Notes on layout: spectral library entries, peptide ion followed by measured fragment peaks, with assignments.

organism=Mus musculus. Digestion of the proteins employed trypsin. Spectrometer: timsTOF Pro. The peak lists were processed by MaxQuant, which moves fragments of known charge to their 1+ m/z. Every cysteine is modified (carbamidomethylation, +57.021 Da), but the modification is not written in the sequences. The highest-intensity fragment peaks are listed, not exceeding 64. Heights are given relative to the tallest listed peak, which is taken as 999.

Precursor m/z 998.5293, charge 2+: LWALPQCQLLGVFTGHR
255.152, 17
300.169, 43 = b2
369.195, 35 = y3
371.207, 211 = b3
425.279, 16
456.298, 26 = a4
470.245, 29 = y4
484.293, 31 = b4
543.271, 15
582.326, 25
601.302, 21
617.314, 78 = y5
627.297, 35
635.911, 15
709.392, 15 = b6
712.381, 15
716.388, 28 = y6
740.376, 35 = int(PQCQLL)
750.353, 21
757.324, 28
773.403, 85 = y7
809.937, 19
813.431, 71 = y14²⁺
856.390, 23
870.419, 17
874.411, 16
886.485, 57 = y8
888.475, 14
932.109, 15
942.569, 16
944.504, 14
964.221, 19
995.407, 19
1000.252, 24
1000.620, 31
1000.925, 28
1001.208, 21
1001.556, 26
1007.530, 20
1057.248, 16
1068.284, 15
1070.900, 15
1072.523, 24
1090.734, 21
1098.991, 14
1108.933, 14
1126.273, 14
1211.628, 26
1288.117, 16
1350.641, 17
1457.815, 27
1512.774, 364 = y13
1547.792, 19
1607.840, 16 = y14-H2O
1627.858, 82 = b14
1696.891, 87 = y15
1709.944, 22
1799.969, 20
1855.818, 16
1883.980, 21
1971.108, 25
1979.019, 37
1999.090, 999
2342.130, 18
Assignment confidence: 0.99

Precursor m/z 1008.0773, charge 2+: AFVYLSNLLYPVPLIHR
219.110, 13 = b2
277.153, 17 = int(YL)
312.177, 37 = y2
318.179, 84 = b3
341.216, 16 = int(NLL)
386.241, 13
408.232, 12 = y3-NH3
410.203, 19
425.262, 23 = y3
428.252, 17 = int(LSNL)
481.242, 43 = b4
501.249, 11
542.261, 13
545.303, 11
546.291, 11
549.305, 40
550.268, 13
566.331, 19 = a5
567.331, 36
588.330, 12
594.328, 74 = b5
606.306, 12
619.367, 12
635.398, 193 = y5
642.372, 18
653.364, 25 = a6
662.389, 21
665.359, 12
672.366, 16
681.360, 18 = b6
704.406, 14
750.374, 15
753.442, 11
758.403, 14
760.367, 12
777.394, 47 = b7-H2O
786.443, 14
795.406, 21 = b7
796.409, 24
820.506, 15
831.519, 546 = y7
863.474, 13
873.442, 21
880.496, 23 = a8
891.454, 33 = b8-NH3
908.485, 117 = b8
910.503, 14
923.509, 11
976.562, 29
989.502, 18
994.581, 269 = y8
1005.538, 37
1021.571, 77 = b9
1107.662, 74 = y9
1109.672, 27
1184.634, 22 = b10
1221.750, 25
1335.791, 11
1421.829, 34 = y12
1521.821, 18
1697.970, 41 = y14
1797.043, 19 = y15
1998.121, 44
2015.146, 999 = precursor
Assignment confidence: 0.99

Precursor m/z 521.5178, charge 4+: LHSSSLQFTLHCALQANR
234.123, 70
242.148, 57 = int(LQ)
251.149, 166 = b2
331.157, 66
338.181, 104 = b3
359.168, 81
360.195, 287 = y3
381.149, 56
393.163, 71
405.665, 63
407.205, 64 = b4-H2O
426.215, 59
427.156, 69
445.243, 114
471.231, 225 = b12³⁺
478.228, 82
484.257, 100
488.255, 417 = y4
494.233, 601 = b5-H2O
508.248, 81
512.244, 637 = b5
574.795, 54
582.300, 84
595.299, 80
597.332, 96 = a6
601.341, 331 = y5
607.318, 252 = b6-H2O
613.314, 55
625.329, 251 = b6
627.352, 69
657.320, 92 = y17³⁺
659.294, 87
672.379, 286 = y6
682.363, 87
692.350, 71
709.357, 53
741.860, 84 = b13²⁺
753.388, 251 = b7
760.967, 60
770.327, 121
815.380, 59 = y7-NH3
832.406, 999 = y7
842.385, 57
860.432, 110
951.439, 293
969.465, 616 = y8
971.473, 68
1082.552, 481 = y9
1148.664, 57
1184.601, 339
1201.572, 57
1207.587, 65
1221.585, 81
1285.640, 78
1302.640, 60
1330.669, 805 = y11
1378.662, 125
1391.703, 84
1411.665, 65 = b12
1423.668, 196
1441.704, 836 = y12-NH3
1458.724, 163 = y12
1502.855, 113
3872.839, 211
Assignment confidence: 0.99

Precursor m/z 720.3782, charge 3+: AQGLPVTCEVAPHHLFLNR
257.123, 75 = b3
299.176, 12
325.185, 14
342.212, 40 = a4
370.208, 56 = b4
423.262, 14
490.194, 15 = int(VTCE)
517.287, 19 = y8²⁺
549.312, 14 = y4
551.303, 22
636.003, 11
658.319, 11
659.316, 15
662.402, 17 = y5
698.817, 15
701.349, 24
716.720, 19
722.838, 25
757.364, 13
780.396, 14
798.394, 36
799.456, 28 = y6
824.961, 12
846.937, 13 = y14²⁺
847.942, 15
848.433, 13
854.413, 13
856.441, 12
857.962, 12
919.429, 12
919.946, 14
1012.558, 11
1033.568, 22 = y8
1034.584, 15
1104.603, 17 = y9
1112.637, 12
1373.625, 20
1391.596, 19
1429.174, 17
1431.210, 12
1441.208, 25
1492.744, 31 = y12
1515.823, 16
1578.795, 12
1593.793, 63 = y13
1716.846, 12
1772.904, 37
1789.912, 999 = y15
1915.916, 17
1960.023, 218 = y17
1964.874, 21
1989.961, 14
2046.898, 15
2071.055, 14 = y18-NH3
2125.060, 23
2141.090, 24
2146.168, 131
2157.419, 48
2158.239, 127
2158.608, 57
2163.090, 32
2336.180, 21
2890.409, 23
3165.662, 15
Assignment confidence: 0.99